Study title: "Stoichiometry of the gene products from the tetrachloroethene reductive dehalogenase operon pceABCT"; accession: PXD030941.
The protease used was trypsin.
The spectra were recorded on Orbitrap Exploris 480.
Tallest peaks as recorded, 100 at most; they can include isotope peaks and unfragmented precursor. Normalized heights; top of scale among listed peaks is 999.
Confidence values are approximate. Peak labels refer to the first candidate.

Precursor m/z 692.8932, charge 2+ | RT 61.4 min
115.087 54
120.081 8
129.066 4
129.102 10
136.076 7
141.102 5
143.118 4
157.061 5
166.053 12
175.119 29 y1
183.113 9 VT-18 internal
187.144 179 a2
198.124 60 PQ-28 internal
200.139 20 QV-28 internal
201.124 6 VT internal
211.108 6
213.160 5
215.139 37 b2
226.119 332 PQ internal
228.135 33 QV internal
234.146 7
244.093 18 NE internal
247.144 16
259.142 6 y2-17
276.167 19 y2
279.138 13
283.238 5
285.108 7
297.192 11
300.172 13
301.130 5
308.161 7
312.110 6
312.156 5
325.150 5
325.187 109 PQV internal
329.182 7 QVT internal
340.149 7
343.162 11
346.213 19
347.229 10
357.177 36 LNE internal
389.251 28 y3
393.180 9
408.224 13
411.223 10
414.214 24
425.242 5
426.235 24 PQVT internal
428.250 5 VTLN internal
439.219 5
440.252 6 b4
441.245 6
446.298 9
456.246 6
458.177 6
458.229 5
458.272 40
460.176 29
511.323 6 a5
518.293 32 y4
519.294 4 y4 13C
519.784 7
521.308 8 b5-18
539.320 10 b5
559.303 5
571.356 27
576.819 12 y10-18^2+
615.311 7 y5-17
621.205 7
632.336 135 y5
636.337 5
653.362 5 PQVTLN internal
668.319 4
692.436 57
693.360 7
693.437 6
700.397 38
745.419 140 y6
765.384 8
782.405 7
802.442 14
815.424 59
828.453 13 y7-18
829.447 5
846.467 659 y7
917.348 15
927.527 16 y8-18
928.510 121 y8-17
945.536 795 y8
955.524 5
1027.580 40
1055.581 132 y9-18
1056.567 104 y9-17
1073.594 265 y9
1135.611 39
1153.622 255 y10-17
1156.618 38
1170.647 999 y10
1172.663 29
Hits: {"TLPQVTLNEITR": "99%"}
PTMs: none
Molecular formula: C60H105N17O20
Monoisotopic mass: 1383.7722 Da
Error: -0.2 ppm
Intensity explained: 84%
Backbone bonds with an ion: 10 of 11
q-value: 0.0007
Neutral mass: 1383.772 Da
Order not shown by the fragments: T1-L2